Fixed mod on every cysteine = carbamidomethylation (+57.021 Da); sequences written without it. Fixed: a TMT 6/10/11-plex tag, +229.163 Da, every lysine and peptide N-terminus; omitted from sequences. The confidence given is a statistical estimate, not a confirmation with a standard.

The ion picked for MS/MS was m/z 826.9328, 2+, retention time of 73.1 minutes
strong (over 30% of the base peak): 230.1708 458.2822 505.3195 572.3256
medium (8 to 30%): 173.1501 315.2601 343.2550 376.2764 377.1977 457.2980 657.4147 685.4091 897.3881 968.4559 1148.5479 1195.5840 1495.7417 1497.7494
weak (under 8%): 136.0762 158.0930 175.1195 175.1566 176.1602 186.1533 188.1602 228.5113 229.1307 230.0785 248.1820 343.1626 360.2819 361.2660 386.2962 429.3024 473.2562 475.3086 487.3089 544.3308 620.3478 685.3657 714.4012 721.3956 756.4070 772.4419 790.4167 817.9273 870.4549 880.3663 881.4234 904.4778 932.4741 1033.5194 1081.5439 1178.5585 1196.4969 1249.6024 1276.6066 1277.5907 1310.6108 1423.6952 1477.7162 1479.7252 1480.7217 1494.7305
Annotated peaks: 230.0785 internal DN, 230.1708 tag ion, 315.2601 a1, 343.1626 internal DNI, 343.2550 b1, 376.2764 y1, 458.2822 b2, 487.3089 y2-H2O, 505.3195 y2, 544.3308 a3, 572.3256 b3, 620.3478 y3, 657.4147 a4, 685.4091 b4, 721.3956 y4, 772.4419 b5, 817.9273 prec-H2O(2+), 881.4234 y5, 904.4778 a6, 932.4741 b6, 968.4559 y6, 1033.5194 b7, 1081.5439 y7, 1148.5479 b8, 1178.5585 y8-NH3, 1195.5840 y8, 1249.6024 a9, 1277.5907 b9, 1310.6108 y9
Sequence: LDNISCTDEK
Assignment confidence: 0.99
Next best: -
Modified residues: only the fixed ones; Chemical formula: C63[13C]8H119N15[15N]2O25S; Monoisotopic mass: 1651.8493 Da; Error: +1.1 ppm; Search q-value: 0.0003; From protein: LSM complex subunit LSM2 (LSM2, P38203); Protein's organism: Saccharomyces cerevisiae; Precursor neutral mass: 1651.851 Da; Order not shown by the fragments: none

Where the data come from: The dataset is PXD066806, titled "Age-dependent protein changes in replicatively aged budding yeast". The sample was obtained from Saccharomyces cerevisiae. The study asks which nuclear proteins change in abundance in the earliest stages of replicative aging in budding yeast. Nuclei from young daughter cells (about 0-2 generations) and moderately aged mother cells (about 6-7 generations) from mini-chemostat aging devices were compared by TMT proteomics, with 5 biological replicates per group multiplexed together. Recorded for this sample: strain: BY4743 (diploid); material: isolated nuclei. The peptides result from digestion with trypsin. Instrument for these spectra: Q Exactive.